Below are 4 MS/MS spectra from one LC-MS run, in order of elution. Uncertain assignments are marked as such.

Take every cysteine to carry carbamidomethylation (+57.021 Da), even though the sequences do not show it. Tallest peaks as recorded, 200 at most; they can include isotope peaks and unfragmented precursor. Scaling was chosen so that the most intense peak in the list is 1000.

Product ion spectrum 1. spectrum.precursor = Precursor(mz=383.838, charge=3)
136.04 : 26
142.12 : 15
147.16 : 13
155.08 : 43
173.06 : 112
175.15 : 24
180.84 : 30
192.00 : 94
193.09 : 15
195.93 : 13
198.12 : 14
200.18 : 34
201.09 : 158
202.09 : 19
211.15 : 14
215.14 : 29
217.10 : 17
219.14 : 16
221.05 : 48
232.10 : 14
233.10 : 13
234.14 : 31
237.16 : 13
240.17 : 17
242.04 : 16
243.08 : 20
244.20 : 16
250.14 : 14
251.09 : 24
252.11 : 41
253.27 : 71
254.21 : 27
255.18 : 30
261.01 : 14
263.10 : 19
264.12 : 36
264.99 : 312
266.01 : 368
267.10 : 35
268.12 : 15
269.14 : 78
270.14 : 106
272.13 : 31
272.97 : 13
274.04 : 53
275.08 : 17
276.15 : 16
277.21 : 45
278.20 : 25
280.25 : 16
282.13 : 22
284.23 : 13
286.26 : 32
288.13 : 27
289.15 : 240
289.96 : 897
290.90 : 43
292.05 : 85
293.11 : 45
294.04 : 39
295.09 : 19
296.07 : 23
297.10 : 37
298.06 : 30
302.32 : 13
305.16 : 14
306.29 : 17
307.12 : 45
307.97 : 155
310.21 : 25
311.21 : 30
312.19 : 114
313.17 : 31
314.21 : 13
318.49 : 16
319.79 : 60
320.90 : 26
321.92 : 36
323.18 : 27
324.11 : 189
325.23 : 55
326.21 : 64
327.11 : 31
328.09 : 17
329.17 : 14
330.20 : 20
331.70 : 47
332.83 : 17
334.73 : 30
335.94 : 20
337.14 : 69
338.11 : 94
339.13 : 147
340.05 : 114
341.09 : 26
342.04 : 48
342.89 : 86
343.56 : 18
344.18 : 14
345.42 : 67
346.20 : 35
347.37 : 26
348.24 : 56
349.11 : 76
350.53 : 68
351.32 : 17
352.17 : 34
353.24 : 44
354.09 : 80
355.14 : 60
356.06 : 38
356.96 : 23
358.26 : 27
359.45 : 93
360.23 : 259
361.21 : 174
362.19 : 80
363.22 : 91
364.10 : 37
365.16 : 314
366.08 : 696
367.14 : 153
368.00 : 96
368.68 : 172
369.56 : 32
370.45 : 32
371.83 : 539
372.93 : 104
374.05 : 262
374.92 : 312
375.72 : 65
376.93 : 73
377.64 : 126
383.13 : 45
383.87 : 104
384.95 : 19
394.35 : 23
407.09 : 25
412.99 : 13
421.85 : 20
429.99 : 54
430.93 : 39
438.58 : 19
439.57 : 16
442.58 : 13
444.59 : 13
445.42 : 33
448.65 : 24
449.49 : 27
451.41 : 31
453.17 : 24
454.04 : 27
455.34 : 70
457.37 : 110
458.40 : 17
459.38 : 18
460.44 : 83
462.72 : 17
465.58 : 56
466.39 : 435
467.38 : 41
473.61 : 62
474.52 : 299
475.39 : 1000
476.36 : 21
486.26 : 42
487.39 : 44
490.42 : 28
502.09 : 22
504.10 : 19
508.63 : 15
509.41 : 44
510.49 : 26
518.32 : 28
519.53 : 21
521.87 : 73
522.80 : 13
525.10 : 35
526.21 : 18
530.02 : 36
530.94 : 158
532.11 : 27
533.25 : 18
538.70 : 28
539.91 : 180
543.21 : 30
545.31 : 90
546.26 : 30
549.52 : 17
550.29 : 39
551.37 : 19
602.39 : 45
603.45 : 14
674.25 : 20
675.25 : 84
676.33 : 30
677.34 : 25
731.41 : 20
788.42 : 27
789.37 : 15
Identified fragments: y1 = 175.15, y6^2 = 339.13, y8^2 = 460.44
Possible identities:
1) DDQDEVSSVR (fair, 75%)
Precursor neutral mass: 1148.492 Da

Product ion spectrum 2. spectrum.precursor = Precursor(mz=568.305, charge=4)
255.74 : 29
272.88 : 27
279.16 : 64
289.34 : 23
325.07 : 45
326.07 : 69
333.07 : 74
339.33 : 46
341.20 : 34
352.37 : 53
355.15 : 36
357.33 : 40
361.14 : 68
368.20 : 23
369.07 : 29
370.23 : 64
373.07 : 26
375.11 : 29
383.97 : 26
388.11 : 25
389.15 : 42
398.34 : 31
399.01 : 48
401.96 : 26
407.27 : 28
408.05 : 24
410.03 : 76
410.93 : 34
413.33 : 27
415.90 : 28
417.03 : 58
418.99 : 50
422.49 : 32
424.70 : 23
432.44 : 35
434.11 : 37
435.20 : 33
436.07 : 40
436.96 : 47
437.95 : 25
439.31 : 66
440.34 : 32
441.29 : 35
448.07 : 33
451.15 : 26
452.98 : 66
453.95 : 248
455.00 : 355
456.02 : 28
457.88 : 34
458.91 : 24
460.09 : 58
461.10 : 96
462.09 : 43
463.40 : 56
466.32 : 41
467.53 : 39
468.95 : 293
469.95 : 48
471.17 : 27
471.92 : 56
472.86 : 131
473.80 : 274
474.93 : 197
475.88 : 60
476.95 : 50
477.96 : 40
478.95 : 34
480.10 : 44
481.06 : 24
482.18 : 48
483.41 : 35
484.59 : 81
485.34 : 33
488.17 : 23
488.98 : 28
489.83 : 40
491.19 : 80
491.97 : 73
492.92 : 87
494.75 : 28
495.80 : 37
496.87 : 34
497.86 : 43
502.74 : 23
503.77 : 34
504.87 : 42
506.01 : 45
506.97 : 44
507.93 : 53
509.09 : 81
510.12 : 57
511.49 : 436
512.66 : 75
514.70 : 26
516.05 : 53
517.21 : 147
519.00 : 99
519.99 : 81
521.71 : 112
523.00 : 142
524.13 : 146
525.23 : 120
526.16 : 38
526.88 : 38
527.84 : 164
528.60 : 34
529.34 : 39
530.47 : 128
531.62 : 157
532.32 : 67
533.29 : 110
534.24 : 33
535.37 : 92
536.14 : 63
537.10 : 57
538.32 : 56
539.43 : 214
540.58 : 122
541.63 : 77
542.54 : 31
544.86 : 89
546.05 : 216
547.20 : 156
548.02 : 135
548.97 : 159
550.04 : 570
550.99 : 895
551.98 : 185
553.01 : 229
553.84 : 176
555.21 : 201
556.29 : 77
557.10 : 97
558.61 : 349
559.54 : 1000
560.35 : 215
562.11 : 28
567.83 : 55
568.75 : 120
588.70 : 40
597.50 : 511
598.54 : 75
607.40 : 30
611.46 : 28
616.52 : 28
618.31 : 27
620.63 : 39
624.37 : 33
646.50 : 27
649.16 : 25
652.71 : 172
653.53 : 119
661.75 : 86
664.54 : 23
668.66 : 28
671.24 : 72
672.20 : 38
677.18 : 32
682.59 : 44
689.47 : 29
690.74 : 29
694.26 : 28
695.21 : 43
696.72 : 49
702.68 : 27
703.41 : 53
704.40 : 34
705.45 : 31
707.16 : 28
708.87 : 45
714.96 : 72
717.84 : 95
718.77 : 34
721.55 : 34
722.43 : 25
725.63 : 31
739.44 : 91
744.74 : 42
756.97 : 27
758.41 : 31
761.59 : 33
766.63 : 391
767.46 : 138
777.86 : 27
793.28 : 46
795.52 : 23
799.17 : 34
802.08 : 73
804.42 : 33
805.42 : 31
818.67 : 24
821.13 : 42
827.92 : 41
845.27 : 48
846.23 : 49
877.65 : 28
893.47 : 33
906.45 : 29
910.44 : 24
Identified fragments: y13^3 = 511.49, y4 = 517.21, b10-18^2 = 530.47, b10^2 = 539.43, y9^2 = 548.97, y10^2 = 597.50, y12^2 = 717.84, b7 = 739.44, y13^2 = 766.63
Possible identities:
1) KVDHTSAPLQPQHQSVITQR (firm, 99%)
Chemical formula: C97H160N32O31 | Cleavages seen: 5 of 19 | Precursor neutral mass: 2269.191 Da | Residues whose order the peaks leave open: K1-A7, L9-Q10, Q12-V16, I17-R20

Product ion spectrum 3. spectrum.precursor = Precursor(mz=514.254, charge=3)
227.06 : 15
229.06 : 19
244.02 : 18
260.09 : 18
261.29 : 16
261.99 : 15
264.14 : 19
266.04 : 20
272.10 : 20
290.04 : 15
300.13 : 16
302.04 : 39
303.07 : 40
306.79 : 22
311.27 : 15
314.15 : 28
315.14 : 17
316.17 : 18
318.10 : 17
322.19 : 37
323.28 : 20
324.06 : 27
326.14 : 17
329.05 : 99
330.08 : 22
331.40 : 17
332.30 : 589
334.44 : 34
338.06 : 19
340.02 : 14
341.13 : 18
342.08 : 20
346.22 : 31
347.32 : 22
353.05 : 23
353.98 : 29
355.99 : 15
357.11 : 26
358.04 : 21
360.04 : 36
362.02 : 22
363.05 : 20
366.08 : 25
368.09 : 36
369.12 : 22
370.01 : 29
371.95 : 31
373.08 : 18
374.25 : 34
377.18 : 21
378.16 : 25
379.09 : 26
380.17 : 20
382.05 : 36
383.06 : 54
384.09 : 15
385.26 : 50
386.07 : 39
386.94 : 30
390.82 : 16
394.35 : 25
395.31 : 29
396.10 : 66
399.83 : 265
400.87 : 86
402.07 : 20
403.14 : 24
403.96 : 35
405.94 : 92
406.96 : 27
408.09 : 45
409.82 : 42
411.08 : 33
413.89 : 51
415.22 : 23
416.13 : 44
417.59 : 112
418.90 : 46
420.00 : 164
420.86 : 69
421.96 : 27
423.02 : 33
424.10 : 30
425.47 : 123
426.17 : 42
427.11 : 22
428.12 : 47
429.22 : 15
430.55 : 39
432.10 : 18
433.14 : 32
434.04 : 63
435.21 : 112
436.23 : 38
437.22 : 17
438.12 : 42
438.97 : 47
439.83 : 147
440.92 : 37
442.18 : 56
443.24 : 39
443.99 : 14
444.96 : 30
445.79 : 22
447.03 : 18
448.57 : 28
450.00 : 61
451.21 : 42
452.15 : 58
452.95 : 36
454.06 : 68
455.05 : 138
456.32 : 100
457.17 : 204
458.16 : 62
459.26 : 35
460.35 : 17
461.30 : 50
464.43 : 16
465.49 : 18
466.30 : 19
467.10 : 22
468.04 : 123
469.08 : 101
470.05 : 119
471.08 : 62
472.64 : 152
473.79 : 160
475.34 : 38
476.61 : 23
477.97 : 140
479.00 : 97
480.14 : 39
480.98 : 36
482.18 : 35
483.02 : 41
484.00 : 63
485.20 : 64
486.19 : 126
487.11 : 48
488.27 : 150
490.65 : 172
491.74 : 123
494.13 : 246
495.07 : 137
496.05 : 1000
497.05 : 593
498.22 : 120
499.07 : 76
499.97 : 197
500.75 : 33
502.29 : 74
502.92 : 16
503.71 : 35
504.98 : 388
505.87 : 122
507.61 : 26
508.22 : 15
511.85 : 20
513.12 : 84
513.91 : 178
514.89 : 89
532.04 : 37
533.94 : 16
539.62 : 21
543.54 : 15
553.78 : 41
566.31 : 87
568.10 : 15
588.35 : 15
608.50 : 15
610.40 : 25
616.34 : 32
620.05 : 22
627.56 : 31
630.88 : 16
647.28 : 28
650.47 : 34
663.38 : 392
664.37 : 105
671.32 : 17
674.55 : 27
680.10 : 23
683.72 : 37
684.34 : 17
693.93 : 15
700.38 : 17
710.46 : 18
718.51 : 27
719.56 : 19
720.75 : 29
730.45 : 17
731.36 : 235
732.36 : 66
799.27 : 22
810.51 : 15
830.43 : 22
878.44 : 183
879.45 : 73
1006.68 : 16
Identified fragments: y2 = 322.19, b3 = 329.05, y5^2 = 332.30, y6^2 = 405.94, y3 = 435.21, y3 iso1 = 436.23, b8^2 = 439.83, b9^2 = 488.27, y4 = 566.31, b6 = 616.34, y5 = 663.38, y5 iso1 = 664.37, b7 = 731.36, b7 iso1 = 732.36, b8 = 878.44, b8 iso1 = 879.45
Possible identities:
1) KAESAEDFPMLFR (firm, 99%)
Chemical formula: C69H105N17O21S | Cleavages seen: 7 of 12 | Precursor neutral mass: 1539.740 Da | Residues whose order the peaks leave open: K1-E3, S4-E6, F12-R13

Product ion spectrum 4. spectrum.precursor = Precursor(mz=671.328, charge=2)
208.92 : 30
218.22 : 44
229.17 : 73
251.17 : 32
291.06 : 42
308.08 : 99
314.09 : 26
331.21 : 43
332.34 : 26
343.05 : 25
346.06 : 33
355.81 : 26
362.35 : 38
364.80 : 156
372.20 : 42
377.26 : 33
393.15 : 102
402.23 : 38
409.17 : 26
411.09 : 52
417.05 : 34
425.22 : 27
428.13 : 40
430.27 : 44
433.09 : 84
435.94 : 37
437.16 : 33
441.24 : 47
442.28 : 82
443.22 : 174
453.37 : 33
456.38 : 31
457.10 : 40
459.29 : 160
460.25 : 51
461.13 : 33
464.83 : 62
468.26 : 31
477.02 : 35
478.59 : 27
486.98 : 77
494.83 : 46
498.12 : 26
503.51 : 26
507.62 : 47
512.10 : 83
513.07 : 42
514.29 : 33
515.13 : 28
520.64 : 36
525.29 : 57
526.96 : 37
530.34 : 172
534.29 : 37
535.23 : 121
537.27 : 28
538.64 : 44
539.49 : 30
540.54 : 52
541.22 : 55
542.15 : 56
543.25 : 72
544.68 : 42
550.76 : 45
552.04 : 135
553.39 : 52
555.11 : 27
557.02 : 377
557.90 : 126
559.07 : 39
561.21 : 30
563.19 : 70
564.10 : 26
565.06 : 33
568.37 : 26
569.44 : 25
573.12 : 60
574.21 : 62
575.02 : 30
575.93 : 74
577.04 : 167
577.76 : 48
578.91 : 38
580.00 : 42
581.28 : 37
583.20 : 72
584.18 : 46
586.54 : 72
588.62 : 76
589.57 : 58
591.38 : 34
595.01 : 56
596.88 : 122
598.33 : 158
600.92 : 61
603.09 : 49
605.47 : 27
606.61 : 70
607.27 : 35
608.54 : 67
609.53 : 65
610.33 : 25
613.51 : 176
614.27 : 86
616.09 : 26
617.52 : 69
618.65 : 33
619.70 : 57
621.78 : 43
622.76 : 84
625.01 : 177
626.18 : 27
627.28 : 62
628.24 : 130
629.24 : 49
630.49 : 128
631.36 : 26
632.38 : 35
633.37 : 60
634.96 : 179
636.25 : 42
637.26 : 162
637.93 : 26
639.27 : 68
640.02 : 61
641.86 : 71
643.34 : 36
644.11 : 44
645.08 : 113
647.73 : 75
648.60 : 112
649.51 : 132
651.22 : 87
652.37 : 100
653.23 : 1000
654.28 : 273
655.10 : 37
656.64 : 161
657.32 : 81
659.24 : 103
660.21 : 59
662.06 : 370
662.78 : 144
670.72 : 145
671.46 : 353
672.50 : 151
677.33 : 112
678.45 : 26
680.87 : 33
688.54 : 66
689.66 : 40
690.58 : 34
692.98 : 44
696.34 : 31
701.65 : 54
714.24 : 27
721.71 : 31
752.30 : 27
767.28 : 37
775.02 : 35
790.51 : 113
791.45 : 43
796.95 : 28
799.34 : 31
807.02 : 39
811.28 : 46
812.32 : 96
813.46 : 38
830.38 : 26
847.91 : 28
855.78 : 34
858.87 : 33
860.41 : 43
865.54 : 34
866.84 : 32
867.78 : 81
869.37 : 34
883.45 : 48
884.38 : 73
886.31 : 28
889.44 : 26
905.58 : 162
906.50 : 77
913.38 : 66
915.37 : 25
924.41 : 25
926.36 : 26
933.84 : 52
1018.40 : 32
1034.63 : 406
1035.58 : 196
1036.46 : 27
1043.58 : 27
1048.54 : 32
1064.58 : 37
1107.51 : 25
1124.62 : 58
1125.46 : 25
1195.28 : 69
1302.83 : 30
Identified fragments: y2 = 218.22, b2 = 308.08, y3 = 331.21, a3 = 409.17, y4-17 = 442.28, y4 = 459.29, y4 iso1 = 460.25, y5 = 530.34, b4 = 552.04, precursor-18^2 = 662.06, y6 = 677.33, y6 iso1 = 678.45, y7 = 790.51, y7 iso1 = 791.45, b6 = 812.32, b6 iso1 = 813.46, b7 = 883.45, y8 = 905.58, y8 iso1 = 906.50, y9 = 1034.63, y9 iso1 = 1035.58
Possible identities:
1) FCEDLFAQIAK (firm, 99%)
Chemical formula: C61H92N14O18S | Cleavages seen: 8 of 10 | Precursor neutral mass: 1340.641 Da | Residues whose order the peaks leave open: F1-C2, A10-K11

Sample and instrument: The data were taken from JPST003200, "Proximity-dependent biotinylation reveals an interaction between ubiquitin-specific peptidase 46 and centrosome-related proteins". Material from Mus musculus was analysed. Sample conditions: strain: Neuro2a; material: cells; treatment: biotin; extract: streptavidin pull-down, SDS-PAGE gel slice, in-gel trypsin digest; method: nanoLC C18, LTQ-Orbitrap Velos Pro, data-dependent CID. Peptides were produced with trypsin as the protease. The fragment scans are low resolution (about ±0.5 m/z).